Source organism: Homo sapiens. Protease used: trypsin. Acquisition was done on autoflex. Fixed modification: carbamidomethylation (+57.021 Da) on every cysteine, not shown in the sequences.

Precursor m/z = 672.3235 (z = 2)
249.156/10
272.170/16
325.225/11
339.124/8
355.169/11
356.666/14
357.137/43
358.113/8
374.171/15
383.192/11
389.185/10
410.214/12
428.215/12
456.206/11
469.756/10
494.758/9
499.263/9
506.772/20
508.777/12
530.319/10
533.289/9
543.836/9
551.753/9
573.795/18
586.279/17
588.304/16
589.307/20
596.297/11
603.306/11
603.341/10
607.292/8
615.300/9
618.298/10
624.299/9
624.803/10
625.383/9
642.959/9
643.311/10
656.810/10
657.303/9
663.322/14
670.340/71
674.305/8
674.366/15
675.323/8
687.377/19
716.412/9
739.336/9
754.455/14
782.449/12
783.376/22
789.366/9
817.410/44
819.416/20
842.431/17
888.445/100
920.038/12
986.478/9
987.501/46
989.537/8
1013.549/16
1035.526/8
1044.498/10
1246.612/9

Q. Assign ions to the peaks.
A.
* 272.17 = y2
* 533.29 = y4
* 670.34 = y5
* 817.41 = y6
* 888.45 = y7
* 987.50 = y8
* 1246.61 = y11
* 357.14 = b4
* 456.21 = b5
* 674.31 = b7
* 586.28 = y10-H2O++
* 615.30 = y11-NH3++
* 339.12 = b4-H2O
* 428.22 = a5
* 663.32 = parent-H2O++

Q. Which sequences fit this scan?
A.
#1 PGSDVAFHFNPR - high, 99%

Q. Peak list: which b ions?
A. b4, b5 and b7.

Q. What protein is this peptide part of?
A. Galectin-4 (LGALS4, P56470), residues 56 to 67.